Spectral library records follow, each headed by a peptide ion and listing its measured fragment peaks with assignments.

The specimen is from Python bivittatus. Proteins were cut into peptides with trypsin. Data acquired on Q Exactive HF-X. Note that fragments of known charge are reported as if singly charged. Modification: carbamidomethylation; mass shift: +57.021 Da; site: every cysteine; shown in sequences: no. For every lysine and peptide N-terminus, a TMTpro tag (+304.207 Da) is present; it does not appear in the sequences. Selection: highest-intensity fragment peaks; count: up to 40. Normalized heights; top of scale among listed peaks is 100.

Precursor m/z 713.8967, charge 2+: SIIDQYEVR
- 110.072 <5>
- 136.076 <10> [imm. Y]
- 158.092 <5> [y1-17]
- 175.119 <21> [y1]
- 230.170 <6>
- 233.180 <3>
- 244.093 <3>
- 257.161 <4> [y2-17]
- 274.187 <29> [y2]
- 293.113 <3>
- 305.214 <6> [tag ion]
- 323.225 <4>
- 392.246 <8> [b1]
- 447.289 <3>
- 451.320 <5>
- 505.330 <8> [b2]
- 566.292 <2> [y4]
- 610.352 <6>
- 618.415 <8> [b3]
- 676.341 <5> [y5-18]
- 677.324 <4> [y5-17]
- 694.352 <51> [y5]
- 723.436 <4>
- 733.441 <19> [b4]
- 809.379 <4> [y6]
- 861.500 <12> [b5]
- 922.463 <4> [y7]
- 1024.563 <4> [b6]
- 1035.547 <4> [y8]
- 1122.579 <3>
- 1153.606 <8> [b7]
- 1194.615 <3>
- 1197.624 <4>
- 1248.626 <8>
- 1251.637 <10>
- 1254.645 <6>
- 1266.650 <66>
- 1270.663 <100>
- 1296.653 <9>
- 1426.785 <92> [parent]
Probability: 99%

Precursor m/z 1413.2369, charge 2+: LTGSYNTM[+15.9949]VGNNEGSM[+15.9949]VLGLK
- 230.170 <11>
- 233.180 <13>
- 305.214 <19> [tag ion]
- 390.303 <15> [a1]
- 418.298 <43> [b1]
- 451.320 <89> [y1]
- 519.346 <24> [b2]
- 564.404 <22> [y2]
- 576.367 <10> [b3]
- 621.425 <100> [y3]
- 663.400 <20> [b4]
- 734.510 <58> [y4]
- 798.469 <14> [a5]
- 826.463 <23> [b5]
- 833.578 <19> [y5]
- 916.616 <11> [y6-64]
- 940.506 <32> [b6]
- 1041.553 <26> [b7]
- 1060.669 <19> [y8-64]
- 1124.589 <16> [b8-64]
- 1124.670 <12> [y8]
- 1188.588 <22> [b8]
- 1189.710 <8> [y9-64]
- 1223.659 <21> [b9-64]
- 1287.656 <21> [b9]
- 1303.753 <8> [y10-64]
- 1367.751 <7> [y10]
- 1394.724 <7> [b11-64]
- 1474.820 <19> [y12-64]
- 1538.818 <15> [y12]
- 2537.340 <12>
- 2601.338 <11>
- 2604.346 <7>
- 2680.450 <25>
- 2697.471 <61>
- 2726.430 <8>
- 2744.449 <32>
- 2761.467 <69>
- 2808.441 <11>
- 2825.464 <22> [parent]
Probability: 99%

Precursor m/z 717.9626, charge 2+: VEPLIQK
- 211.144 <4> [int(PL)]
- 230.170 <12>
- 232.177 <4>
- 233.180 <11>
- 305.214 <19> [tag ion]
- 323.225 <4>
- 376.288 <14> [a1]
- 388.288 <6>
- 404.283 <36> [b1]
- 433.254 <7>
- 451.320 <26> [y1]
- 505.331 <6> [a2]
- 533.326 <48> [b2]
- 546.338 <6>
- 562.351 <6> [y2-17]
- 579.379 <28> [y2]
- 629.375 <10>
- 647.386 <16>
- 690.427 <3>
- 692.463 <17> [y3]
- 700.412 <4>
- 715.467 <6> [a4]
- 742.462 <6>
- 743.464 <31> [b4]
- 828.551 <5> [a5]
- 856.547 <20> [b5]
- 902.599 <49> [y5]
- 984.605 <10> [b6]
- 1013.630 <8> [y6-18]
- 1031.642 <14> [y6]
- 1130.709 <4>
- 1202.742 <5>
- 1205.753 <3>
- 1256.760 <6>
- 1259.770 <6>
- 1274.782 <70>
- 1277.792 <11>
- 1278.796 <33>
- 1416.904 <3>
- 1434.917 <100> [parent]
Probability: 99%